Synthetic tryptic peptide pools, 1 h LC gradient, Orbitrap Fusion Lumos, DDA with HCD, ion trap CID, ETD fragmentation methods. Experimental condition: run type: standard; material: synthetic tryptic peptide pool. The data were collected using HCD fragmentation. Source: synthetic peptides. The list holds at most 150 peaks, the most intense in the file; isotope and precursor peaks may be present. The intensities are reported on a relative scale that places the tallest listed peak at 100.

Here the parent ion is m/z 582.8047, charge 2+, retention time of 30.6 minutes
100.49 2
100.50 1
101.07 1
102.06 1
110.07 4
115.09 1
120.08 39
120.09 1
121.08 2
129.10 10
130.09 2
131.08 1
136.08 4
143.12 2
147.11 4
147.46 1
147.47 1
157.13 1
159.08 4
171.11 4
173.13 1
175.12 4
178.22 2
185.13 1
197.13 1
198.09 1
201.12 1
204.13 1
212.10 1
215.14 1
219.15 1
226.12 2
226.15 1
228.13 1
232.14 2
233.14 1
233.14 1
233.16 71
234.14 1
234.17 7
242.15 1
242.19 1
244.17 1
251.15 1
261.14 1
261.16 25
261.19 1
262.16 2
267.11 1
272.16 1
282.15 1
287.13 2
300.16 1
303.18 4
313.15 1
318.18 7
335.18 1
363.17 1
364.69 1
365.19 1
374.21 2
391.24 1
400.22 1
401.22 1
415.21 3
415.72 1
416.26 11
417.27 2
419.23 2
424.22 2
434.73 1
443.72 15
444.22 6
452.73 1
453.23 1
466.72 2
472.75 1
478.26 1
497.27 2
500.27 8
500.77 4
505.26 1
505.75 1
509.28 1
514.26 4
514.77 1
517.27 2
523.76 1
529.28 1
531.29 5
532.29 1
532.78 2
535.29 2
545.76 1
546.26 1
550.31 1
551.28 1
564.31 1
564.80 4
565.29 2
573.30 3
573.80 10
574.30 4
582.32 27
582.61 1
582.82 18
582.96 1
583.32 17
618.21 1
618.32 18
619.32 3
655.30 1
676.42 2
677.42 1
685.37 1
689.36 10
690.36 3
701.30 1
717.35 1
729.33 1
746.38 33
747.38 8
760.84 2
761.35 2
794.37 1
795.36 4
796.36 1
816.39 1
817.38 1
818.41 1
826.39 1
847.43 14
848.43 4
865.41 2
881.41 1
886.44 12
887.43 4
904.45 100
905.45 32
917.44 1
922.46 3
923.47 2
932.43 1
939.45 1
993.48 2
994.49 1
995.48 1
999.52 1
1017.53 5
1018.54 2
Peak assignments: 175.12 = y1, 232.14 = y2, 303.18 = y3, 416.26 = y4, 531.29 = y5, 618.32 = y6, 689.36 = y7, 746.38 = y8, 847.43 = y9, 424.22 = y9^2+, 904.45 = y10, 452.73 = y10^2+, 1017.53 = y11, 261.16 = b2, 318.18 = b3, 419.23 = b4, 514.26 = y5-17, 364.69 = y8-18^2+, 415.21 = y9-18^2+, 886.44 = y10-18, 443.72 = y10-18^2+, 999.52 = y11-18, 500.27 = y11-18^2+, 401.22 = b4-18, 529.28 = b6-18, 233.16 = a2, 391.24 = a4, 573.80 = p-18^2+, 131.08 = int(GT-28), 143.12 = int(LG-28), 157.13 = int(LA-28), 159.08 = int(GT), 171.11 = int(LG), 185.13 = int(LA), 242.15 = int(LAG), 272.16 = int(LGT), 287.13 = int(GTGA), 300.16 = int(DLA), 120.08 = Imm-F, 121.08 = Imm-F 13C, 234.17 = a2 13C, 262.16 = b2 13C, 415.72 = y9-18^2+ 13C, 417.27 = y4 13C, 444.22 = y10-18^2+ 13C, 453.23 = y10^2+ 13C, 500.77 = y11-18^2+ 13C, 574.30 = p-18^2+ 13C, 619.32 = y6 13C, 690.36 = y7 13C, 747.38 = y8 13C, 848.43 = y9 13C, 887.43 = y10-18 13C, 905.45 = y10 13C, 1018.54 = y11 13C
Putative IDs: {"FLGTGASDLAGR": "99%"}
Mass error: +1.2 ppm | Bonds covered: 11 of 11 | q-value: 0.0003 | Neutral mass: 1163.595 Da | Peptide ends: one end was not made by the enzyme